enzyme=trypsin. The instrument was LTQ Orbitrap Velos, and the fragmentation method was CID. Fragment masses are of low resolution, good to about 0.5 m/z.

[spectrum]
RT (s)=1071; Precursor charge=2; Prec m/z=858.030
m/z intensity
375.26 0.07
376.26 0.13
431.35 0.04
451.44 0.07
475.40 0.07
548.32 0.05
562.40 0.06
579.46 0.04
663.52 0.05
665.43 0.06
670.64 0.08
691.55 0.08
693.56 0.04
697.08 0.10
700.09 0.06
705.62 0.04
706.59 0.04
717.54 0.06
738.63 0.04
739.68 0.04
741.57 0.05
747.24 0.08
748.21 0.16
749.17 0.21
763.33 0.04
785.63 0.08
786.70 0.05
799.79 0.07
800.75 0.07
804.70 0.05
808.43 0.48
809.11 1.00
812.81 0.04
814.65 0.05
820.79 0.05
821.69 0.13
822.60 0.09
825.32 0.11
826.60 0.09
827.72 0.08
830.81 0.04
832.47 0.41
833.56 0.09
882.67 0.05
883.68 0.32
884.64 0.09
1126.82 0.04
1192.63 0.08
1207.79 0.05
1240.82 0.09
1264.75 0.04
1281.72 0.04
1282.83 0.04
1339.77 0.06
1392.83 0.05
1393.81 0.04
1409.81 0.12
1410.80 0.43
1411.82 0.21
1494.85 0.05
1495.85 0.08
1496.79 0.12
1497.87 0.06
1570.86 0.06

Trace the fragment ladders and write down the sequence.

With m/z 858.030 and charge 2+, the precursor has a neutral mass of 1714.045 Da.

y series, C-terminal residue first, counted from water plus a proton (19.018):
y1 451.44: +432.42 = K(+304.21)
y2 883.68: +432.24 = K(+304.21)
y4 1126.82: +243.14 = a gap (could be D + Q, or E + N, or G + W, or R + S, in either order)
y5 1240.82: +114.00 = N
y6 1339.77: +98.95 = V
Between the last y ion and the whole peptide (MH+): 375.28 = A with the terminal +304.21

With a proton (1.007) as the starting point, the b ladder from the N-terminus reads:
b1 376.26: +375.25 = A with the terminal +304.21
b2 475.40: +99.14 = V
b4 717.54: +242.14 = a gap (could be E + L/I, or N + Q, in either order)
b5 832.47: +114.93 = D
b6 1264.75: +432.28 = K(+304.21)
Last b -> MH+ - H2O (whole peptide): 432.29 = K(+304.21)

The complement of y 1126.82 lies 128.30 from b 717.54: Q

Match: [iTRAQ8plex]-AVNQDK[iTRAQ8plex]K[iTRAQ8plex], calculated mass 1714.051 Da.

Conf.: 99%
Matched peaks:
376.26,b1
451.44,y1
475.40,b2
670.64,y6(2+)
717.54,b4
814.65,b5-18
832.47,b5
833.56,b5+i
883.68,y2
884.64,y2+i
1126.82,y4
1240.82,y5
1264.75,b6
1339.77,y6